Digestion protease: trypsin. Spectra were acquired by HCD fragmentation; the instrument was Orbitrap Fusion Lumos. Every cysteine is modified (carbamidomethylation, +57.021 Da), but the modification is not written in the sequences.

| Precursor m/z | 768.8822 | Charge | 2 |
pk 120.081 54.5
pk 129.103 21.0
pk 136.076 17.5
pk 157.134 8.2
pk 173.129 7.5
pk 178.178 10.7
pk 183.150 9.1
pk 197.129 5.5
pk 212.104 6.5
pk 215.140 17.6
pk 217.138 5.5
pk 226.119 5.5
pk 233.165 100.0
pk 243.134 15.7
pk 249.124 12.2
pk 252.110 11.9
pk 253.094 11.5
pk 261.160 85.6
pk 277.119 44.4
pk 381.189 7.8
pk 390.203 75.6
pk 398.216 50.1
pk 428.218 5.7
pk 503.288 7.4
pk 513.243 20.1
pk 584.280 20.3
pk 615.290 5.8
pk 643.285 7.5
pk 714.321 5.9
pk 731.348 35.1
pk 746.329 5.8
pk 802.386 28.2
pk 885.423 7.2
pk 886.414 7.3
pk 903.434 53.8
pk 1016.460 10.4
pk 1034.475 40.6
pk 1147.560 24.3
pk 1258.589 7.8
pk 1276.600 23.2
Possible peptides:
* IFELMTAFADHNK (confident)
Modifications: none
Molecular formula: C70H105N17O20S
Monoisotopic mass: 1535.7442 Da
Precursor mass error: +3.6 ppm
Share of listed intensity explained: 89%
Bonds covered: 10 of 12
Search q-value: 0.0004
Stretches of unproven order: I1-F2, N12-K13
Matched peaks: 233.165 (a2), 261.160 (b2), 390.203 (b3), 120.081 (immonium F), 903.434 (y8), 398.216 (y3), 277.119 (internal-FE), 1034.475 (y9), 731.348 (y6), 802.386 (y7), 1147.560 (y10), 1276.600 (b11), 129.103 (y1-H2O), 584.280 (y5), 513.243 (y4), 215.140 (internal-EL-CO), 243.134 (internal-EL), 249.124 (internal-FE-CO), 252.110 (internal-HN), 253.094 (internal-DH), 1016.460 (y9-H2O), 1258.589 (b11-H2O), 381.189 (y3-NH3), 503.288 (b4), 886.414 (y8-NH3), 885.423 (y8-H2O), 714.321 (y6-NH3)